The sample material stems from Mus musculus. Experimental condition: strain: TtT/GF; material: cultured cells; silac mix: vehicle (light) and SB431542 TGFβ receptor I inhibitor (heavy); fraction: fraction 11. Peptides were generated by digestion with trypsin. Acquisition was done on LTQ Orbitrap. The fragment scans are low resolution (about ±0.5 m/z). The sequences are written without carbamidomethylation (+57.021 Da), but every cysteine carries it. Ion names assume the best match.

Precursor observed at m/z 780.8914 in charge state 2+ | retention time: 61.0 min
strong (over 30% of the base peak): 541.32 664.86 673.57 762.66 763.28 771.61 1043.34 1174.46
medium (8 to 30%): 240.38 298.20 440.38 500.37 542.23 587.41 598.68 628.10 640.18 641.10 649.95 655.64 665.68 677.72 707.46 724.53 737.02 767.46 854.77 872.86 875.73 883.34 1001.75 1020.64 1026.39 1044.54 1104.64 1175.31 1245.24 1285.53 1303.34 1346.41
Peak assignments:
- y4, 440.38
- y5 +T, 541.32
- y6 +V, 640.18
- y8 +NE, 883.34
- y9 +C, 1043.34
- y10 +M, 1174.46
- y11 +A, 1245.24
- y12 +T, 1346.41
- y12^2, 673.57
- y13^2 +T, 724.53
- y9-NH3, 1026.39
- y12-H2O^2, 664.86
- b3-H2O, 298.20
- b12-H2O, 1303.34
- p-H2O^2, 771.61
- y5 iso1, 542.23
- y6 iso1, 641.10
- y9 iso1, 1044.54
- y10 iso1, 1175.31
Putative peptide: LTTAMCNEVTSLSK[Label:13C(6)] [0.99]
Modifications: a heavy SILAC label on K14 | Formula: C57[13C]6H111N17O24S2 | Theoretical neutral mass: 1559.7631 Da | Bonds covered: 9 of 13 | Protein match: Protein Noxp20 (Fam114a1, Q9D281) | Position in protein: 490-503 | Species: Mus musculus | Precursor neutral mass: 1559.768 Da | Order not fixed by the main ion series: N7-E8, S11-K14